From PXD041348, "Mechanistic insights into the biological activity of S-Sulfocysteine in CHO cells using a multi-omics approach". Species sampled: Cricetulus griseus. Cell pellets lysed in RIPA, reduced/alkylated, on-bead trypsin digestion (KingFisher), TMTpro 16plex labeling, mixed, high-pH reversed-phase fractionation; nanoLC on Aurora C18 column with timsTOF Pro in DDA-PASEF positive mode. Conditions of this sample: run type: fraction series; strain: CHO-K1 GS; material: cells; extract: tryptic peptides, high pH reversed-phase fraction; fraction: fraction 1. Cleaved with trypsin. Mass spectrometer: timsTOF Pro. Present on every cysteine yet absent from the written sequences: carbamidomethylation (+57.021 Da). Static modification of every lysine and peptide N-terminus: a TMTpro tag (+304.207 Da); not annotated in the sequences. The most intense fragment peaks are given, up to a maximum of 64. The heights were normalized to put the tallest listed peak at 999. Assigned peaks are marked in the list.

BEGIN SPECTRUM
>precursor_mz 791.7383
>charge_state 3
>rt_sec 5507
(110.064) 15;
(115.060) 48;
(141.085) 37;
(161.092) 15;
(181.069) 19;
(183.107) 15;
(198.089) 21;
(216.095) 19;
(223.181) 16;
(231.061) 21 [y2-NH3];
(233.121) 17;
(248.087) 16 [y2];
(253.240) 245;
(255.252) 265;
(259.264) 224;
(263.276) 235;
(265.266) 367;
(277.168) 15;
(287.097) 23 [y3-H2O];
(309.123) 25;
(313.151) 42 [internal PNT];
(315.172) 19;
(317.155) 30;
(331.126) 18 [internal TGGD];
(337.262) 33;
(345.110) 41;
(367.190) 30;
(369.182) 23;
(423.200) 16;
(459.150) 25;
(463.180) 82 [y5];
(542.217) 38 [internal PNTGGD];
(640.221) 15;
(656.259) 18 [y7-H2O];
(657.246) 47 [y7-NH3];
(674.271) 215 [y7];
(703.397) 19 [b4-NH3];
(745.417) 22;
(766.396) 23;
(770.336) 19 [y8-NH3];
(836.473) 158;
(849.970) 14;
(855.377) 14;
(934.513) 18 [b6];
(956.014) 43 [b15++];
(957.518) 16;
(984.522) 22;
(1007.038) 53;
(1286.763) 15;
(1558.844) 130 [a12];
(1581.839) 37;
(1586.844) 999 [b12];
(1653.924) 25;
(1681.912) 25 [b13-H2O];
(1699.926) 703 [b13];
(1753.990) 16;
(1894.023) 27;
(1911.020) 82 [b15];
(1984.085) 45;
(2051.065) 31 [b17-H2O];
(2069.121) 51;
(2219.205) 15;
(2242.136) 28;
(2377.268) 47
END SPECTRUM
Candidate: SLSQVDRPVNGEIPNTGGDN
Match confidence: strong, 90%
Alternatives: n/a
Elemental formula: C92[13C]7H162N28[15N]2O37
Precursor mass error: +1.6 ppm
Explained intensity: 51%
Backbone bonds with an ion: 5 of 19
Measured neutral mass: 2372.193 Da
Termini: one end was not made by the enzyme